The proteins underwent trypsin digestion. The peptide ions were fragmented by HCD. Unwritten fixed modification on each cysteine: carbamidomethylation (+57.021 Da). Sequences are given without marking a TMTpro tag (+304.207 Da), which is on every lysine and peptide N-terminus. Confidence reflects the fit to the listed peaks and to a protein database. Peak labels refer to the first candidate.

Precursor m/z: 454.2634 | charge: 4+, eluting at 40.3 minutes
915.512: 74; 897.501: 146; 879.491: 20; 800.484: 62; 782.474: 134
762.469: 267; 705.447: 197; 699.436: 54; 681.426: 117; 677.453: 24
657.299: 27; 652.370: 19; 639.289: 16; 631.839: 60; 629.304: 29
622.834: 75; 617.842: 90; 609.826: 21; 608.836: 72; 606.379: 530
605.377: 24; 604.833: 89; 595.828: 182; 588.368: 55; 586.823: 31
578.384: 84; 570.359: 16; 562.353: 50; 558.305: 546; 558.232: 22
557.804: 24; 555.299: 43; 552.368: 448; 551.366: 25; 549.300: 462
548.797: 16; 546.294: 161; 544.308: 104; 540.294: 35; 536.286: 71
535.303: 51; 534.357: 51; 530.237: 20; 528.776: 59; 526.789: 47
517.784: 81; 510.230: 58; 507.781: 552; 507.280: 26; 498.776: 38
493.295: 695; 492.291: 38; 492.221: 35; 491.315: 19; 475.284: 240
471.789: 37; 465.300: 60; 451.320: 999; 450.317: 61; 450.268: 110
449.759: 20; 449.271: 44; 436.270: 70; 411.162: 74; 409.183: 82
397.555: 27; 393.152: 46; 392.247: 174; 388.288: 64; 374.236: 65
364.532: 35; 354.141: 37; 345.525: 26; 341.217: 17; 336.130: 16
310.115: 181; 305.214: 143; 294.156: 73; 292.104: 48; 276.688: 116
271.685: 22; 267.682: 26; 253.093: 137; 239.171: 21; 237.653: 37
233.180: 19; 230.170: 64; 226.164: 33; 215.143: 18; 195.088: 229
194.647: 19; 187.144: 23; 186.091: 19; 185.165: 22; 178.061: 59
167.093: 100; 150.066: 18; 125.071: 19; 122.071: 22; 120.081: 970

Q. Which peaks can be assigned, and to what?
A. y1 (451.320) | Imm-F (120.081) | b2 (493.295) | b7(2+) (507.781) | b8(2+) (558.305) | b3 (606.379) | b8-H2O(2+) (549.300) | y2 (552.368) | b5 (762.469) | b2-H2O (475.284) | int GH (195.088) | b4 (705.447) | y8-H2O(2+) (595.828) | int GHD (310.115) | b1 (392.247) | y7-H2O(2+) (546.294) | y5-H2O (897.501) | whole tag (305.214) | int HD (253.093) | y4-H2O (782.474) | y3-H2O (681.426) | y2(2+) (276.688) | b6(2+) (450.268) | int GH-CO (167.093) | y8(2+) (604.833) | a3 (578.384) | int VGHD (409.183) | y6-H2O(2+) (517.784) | b9-H2O(2+) (622.834) | y5 (915.512) | int GHDT (411.162) | int VGH (294.156) | y4 (800.484) | b9(2+) (631.839) | a2 (465.300) | b3-H2O (588.368) | y3 (699.436) | y2-H2O (534.357) | y6(2+) (526.789) | y7(2+) (555.299) | b7-H2O(2+) (498.776) | int HDT (354.141) | y1(2+) (226.164) | y2-H2O(2+) (267.682) | a4 (677.453) | precursor-H2O(4+) (449.759) | y9-H2O(2+) (652.370) | y3-H2O(2+) (341.217) | int HDT-H2O (336.130)

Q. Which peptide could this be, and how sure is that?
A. STLVGHDTFTK (almost certain)